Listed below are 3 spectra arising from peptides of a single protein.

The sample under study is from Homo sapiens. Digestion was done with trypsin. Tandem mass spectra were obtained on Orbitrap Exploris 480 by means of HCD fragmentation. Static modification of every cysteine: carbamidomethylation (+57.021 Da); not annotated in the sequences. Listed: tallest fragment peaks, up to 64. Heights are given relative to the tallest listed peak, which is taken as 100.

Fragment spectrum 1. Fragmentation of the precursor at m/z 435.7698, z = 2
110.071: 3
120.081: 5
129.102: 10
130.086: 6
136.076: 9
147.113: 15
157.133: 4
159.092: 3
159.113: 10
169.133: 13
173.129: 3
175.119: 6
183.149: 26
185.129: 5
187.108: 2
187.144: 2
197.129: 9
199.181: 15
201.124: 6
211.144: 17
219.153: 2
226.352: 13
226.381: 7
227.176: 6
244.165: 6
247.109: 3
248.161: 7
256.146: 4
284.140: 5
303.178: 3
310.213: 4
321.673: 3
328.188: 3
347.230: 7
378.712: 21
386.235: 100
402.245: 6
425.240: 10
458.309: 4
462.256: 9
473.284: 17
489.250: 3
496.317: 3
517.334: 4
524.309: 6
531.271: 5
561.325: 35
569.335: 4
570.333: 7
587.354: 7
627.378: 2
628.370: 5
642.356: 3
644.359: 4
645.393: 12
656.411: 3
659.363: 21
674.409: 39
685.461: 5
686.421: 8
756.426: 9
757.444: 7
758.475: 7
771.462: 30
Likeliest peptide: VPLVDVTK
Confidence in the match: 99%
Competing matches: n/a
Peak annotations: 147.113 y1, 248.161 y2, 347.230 y3, 462.256 y4, 561.325 y5, 674.409 y6, 771.462 y7, 386.235 y7 2+, 197.129 b2, 310.213 b3, 524.309 b5, 129.102 y1-H2O, 130.086 y1-NH3, 169.133 a2, 496.317 a5, 173.129 int VT-CO, 183.149 int PL-CO, 201.124 int VT, 211.144 int PL, 328.188 int LVD, 425.240 int PLVD

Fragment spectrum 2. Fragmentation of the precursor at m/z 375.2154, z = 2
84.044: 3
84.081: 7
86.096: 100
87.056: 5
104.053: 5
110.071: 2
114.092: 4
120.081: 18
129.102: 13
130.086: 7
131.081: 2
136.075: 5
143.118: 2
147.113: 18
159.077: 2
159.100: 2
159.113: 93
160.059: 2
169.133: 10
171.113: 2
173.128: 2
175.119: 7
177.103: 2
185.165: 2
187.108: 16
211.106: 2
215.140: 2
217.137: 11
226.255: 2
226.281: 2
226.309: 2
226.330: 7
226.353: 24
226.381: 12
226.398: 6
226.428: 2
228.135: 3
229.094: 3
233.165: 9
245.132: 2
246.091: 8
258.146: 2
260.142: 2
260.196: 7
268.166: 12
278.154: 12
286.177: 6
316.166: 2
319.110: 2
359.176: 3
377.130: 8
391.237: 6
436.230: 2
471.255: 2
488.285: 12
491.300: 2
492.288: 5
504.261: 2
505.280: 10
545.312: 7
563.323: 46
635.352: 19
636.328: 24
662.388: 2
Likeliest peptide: SVATLMK
Confidence in the match: 99%
Competing matches: n/a
Peak annotations: 147.113 y1, 278.154 y2, 391.237 y3, 492.288 y4, 563.323 y5, 662.388 y6, 187.108 b2, 258.146 b3, 129.102 y1-H2O, 130.086 y1-NH3, 260.142 y2-H2O, 545.312 y5-H2O, 159.113 a2, 143.118 int VA-CO, 171.113 int VA, 215.140 int TL, 217.137 int LM-CO, 245.132 int LM, 268.166 int ATL-H2O, 286.177 int ATL, 84.081 imm(K-NH3), 86.096 imm(L/I), 104.053 imm(M)

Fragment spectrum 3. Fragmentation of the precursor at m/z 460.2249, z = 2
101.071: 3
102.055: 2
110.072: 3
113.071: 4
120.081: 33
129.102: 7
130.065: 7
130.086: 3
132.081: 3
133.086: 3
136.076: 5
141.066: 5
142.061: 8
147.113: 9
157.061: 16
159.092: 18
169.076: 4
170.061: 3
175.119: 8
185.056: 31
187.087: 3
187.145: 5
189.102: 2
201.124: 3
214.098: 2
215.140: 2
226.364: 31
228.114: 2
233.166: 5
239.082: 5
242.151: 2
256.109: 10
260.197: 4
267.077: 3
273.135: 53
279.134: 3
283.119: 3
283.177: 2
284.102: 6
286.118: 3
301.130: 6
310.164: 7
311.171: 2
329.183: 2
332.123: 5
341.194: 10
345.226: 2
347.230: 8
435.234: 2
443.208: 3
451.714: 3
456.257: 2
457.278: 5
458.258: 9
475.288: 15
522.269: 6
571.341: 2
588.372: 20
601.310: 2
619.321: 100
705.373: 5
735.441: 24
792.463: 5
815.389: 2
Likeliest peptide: NWPSRPY
Confidence in the match: 90%
Competing matches: n/a
Peak annotations: 279.134 y2, 435.234 y3, 522.269 y4, 619.321 y5, 310.164 y5 2+, 301.130 b2, 601.310 y5-H2O, 283.119 b2-H2O, 284.102 b2-NH3, 273.135 a2, 451.714 prec-NH3 2+, 341.194 int PSR, 136.076 imm(Y), 159.092 imm(W)

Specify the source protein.
Unconventional myosin-Ib (MYO1B, O43795).

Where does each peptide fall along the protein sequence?
SVATLMK (577-583), NWPSRPY (898-904), VPLVDVTK (1029-1036).

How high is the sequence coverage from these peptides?
Coverage by residue: 22 of 1136 (2%).